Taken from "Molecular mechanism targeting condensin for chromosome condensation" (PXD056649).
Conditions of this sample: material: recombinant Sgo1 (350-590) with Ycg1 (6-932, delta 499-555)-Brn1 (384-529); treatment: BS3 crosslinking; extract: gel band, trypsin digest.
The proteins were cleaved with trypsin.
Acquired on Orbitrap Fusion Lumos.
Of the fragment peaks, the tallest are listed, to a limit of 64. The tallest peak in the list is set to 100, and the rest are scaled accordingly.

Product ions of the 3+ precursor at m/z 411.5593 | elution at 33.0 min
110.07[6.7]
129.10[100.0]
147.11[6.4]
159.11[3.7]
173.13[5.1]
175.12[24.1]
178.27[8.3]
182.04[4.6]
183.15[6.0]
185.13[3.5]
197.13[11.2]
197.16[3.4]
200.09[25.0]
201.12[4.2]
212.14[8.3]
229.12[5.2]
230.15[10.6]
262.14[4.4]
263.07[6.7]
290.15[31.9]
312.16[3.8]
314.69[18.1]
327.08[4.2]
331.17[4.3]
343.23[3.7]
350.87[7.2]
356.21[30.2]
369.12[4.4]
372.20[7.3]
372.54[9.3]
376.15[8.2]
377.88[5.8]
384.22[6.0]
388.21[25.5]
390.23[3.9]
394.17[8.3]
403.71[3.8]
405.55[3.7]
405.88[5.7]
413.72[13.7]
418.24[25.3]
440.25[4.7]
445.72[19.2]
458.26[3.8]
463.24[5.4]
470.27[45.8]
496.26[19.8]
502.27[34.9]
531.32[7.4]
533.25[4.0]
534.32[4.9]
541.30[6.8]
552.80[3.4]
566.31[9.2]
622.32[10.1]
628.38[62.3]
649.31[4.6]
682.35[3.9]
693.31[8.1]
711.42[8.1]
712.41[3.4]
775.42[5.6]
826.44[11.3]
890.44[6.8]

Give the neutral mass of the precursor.
1231.656 Da, found by subtracting 1.00728 from the m/z and multiplying the difference by 3.

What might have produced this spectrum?
TKIDM[Oxidation]PIKN[Deamidated]R
How sure: 0.99
Other contenders: none found

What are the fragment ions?
- 628.38: y5
- 470.27: y8-CH4SO++
- 502.27: y8++
- 290.15: y2
- 356.21: y6-CH4SO++
- 388.21: y6++
- 418.24: y3
- 175.12: y1
- 445.72: y7++
- 314.69: y5++
- 413.72: y7-CH4SO++
- 826.44: y7-CH4SO
- 230.15: b2
- 566.31: y9++
- 212.14: b2-H2O
- 376.15: internal IDM[Oxidation]
- 711.42: y6-CH4SO
- 531.32: y4
- 541.30: b5-CH4SO
- 890.44: y7
- 263.07: internal DM[Oxidation]
- 377.88: y9+++
- 405.88: prec-NH3+++
- 775.42: y6
- 229.12: internal ID
- 440.25: b4-H2O
- 201.12: internal ID-CO
- 390.23: prec-CH4SO+++
- 458.26: b4
- 343.23: b3
- 405.55: prec-H2O+++